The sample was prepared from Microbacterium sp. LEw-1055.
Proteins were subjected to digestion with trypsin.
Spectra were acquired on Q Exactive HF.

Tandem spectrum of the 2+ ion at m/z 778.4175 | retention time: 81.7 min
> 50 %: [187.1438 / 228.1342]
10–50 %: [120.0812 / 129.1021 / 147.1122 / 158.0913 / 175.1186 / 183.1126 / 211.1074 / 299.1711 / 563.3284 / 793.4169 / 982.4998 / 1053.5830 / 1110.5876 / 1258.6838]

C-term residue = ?
Residue: lysine (K).

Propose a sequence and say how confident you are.
INAFGFIETPYRK
Confidence: 99%

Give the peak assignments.
* 120.0812 = immonium F
* 129.1021 = y1-18
* 147.1122 = y1
* 211.1074 = b2-17
* 228.1342 = b2
* 299.1711 = b3
* 563.3284 = y4
* 793.4169 = y6
* 1110.5876 = y9

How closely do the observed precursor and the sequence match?
The computed m/z is 778.4170; the error is therefore +0.6 ppm.